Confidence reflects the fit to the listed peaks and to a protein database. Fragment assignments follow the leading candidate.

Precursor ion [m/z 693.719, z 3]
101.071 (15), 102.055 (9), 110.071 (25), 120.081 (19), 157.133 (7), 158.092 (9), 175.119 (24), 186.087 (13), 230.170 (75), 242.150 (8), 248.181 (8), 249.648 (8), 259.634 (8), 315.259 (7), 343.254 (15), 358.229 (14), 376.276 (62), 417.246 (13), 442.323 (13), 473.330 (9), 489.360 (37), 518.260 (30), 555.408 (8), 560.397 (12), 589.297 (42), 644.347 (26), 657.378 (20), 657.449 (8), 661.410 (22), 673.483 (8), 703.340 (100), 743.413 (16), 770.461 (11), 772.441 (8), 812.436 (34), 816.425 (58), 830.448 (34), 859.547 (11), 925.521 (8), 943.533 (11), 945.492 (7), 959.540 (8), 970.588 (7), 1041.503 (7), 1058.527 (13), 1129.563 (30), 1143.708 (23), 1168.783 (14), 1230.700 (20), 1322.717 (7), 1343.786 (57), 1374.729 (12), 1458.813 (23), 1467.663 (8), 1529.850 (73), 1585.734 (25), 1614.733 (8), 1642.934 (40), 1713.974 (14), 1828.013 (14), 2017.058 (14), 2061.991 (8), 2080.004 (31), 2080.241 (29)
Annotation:
y1 +K(tmt) 376.28
y2 +L 489.36
y4 +GD 661.41
b4 644.35
b5 +V 743.41
b6 +S 830.45
b7 +L 943.53
y5-NH3 772.44
y7-CH4SO 959.54
b6-H2O 812.44
b7-H2O 925.52
imm Q 101.07
imm E 102.06
tag ion 230.17
Shortlist:
#1 (tmt)-VEADVSLLSM(ox)QGDLK(tmt) [high]
Modifications: a TMT 6/10/11-plex tag on the N-terminus, oxidation on M10 and a TMT 6/10/11-plex tag on K15 | Matched intensity: 27% | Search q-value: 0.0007 | Organism: Homo sapiens | Measured neutral mass: 2078.135 Da | Residues the ladder does not order: V1-D4, L8-Q11, G12-D13

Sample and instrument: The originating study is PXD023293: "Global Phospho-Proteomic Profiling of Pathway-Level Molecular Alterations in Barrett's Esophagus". The sample comes from Homo sapiens. Sample conditions: material: esophageal biopsy; multiplexed: Barrett's esophagus, paired adjacent normal and non-Barrett's control biopsies. Proteins were subjected to digestion with trypsin. The experiment used Q Exactive HF-X as its mass spectrometer. Processing: isotope clusters collapsed and converted to charge 1; other peaks left as measured.